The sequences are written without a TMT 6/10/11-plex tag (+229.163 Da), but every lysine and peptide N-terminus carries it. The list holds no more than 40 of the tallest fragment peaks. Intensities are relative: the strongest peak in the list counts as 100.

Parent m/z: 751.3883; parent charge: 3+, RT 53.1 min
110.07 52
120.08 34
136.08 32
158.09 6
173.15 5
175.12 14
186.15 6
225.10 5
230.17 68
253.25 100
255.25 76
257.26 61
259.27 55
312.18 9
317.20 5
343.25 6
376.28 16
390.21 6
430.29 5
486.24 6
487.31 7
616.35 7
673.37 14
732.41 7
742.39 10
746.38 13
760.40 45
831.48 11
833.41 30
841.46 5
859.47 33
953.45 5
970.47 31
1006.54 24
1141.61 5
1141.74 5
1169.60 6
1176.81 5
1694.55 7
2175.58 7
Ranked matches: {"SLGEGSVFYIHSNLESQR": 0.99}
Monoisotopic mass: 2251.1436 Da
Precursor error: -0.2 ppm
Intensity explained: 57%
Bonds covered: 14 of 17
Source protein: Cupin type-1 domain-containing protein (KIW84_024656, A0A9D5BCZ9)
Position in protein: 130-147
Observed mass: 2251.143 Da
Termini: one end was not made by the enzyme
Order taken from the database: N13-E15, S16-Q17
Fragment annotation: 110.07 -> imm(H) | 120.08 -> imm(F) | 136.08 -> imm(Y) | 158.09 -> y1-NH3 | 175.12 -> y1 | 225.10 -> internal HS | 230.17 -> tag ion | 317.20 -> b1 | 390.21 -> y3 | 430.29 -> b2 | 487.31 -> b3 | 616.35 -> b4 | 673.37 -> b5 | 732.41 -> a6 | 742.39 -> b6-H2O | 746.38 -> y6 | 760.40 -> b6 | 831.48 -> a7 | 833.41 -> y7 | 841.46 -> b7-H2O | 859.47 -> b7 | 953.45 -> y8-NH3 | 970.47 -> y8 | 1006.54 -> b8 | 1141.61 -> a9 | 1169.60 -> b9

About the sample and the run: Taxonomy: Lathyrus oleraceus subsp. oleraceus. Conditions of this sample: material: seed protein isolate. The digesting enzyme was trypsin. Acquisition instrument: Q Exactive.